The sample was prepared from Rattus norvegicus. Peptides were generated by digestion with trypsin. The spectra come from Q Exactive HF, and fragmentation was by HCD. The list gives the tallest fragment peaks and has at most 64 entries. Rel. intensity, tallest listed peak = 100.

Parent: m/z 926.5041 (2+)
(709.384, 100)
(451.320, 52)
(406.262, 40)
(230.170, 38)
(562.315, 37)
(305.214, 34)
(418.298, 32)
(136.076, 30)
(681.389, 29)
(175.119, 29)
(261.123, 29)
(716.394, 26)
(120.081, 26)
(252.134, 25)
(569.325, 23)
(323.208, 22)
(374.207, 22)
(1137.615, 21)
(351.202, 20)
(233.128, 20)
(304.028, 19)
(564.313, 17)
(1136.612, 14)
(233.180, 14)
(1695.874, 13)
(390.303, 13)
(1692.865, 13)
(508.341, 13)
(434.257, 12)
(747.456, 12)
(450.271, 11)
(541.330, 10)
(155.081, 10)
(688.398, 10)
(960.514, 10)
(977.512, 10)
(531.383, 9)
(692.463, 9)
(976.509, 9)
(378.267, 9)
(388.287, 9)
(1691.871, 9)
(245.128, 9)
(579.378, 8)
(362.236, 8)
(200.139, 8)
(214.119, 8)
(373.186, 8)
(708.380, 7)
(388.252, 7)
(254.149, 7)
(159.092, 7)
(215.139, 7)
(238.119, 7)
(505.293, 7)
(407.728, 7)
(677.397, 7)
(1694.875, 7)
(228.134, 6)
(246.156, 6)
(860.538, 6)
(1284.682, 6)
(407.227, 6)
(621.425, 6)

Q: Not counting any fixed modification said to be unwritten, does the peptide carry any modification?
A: Yes, modified as follows: a TMTpro tag on the N-terminus.

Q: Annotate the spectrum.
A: 175.119 y1, 246.156 y2, 1136.612 y10, 406.262 b1, 569.325 b2, 716.394 b3, 976.509 b5, 378.267 a1, 541.330 a2, 688.398 a3, 374.207 int PYL, 120.081 F immonium, 136.076 Y immonium, 305.214 cleaved tag, 977.512 b5 iso1

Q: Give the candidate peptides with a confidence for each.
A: [TMTpro]-TYFPYLMATLTAR
Chance of being right: 99%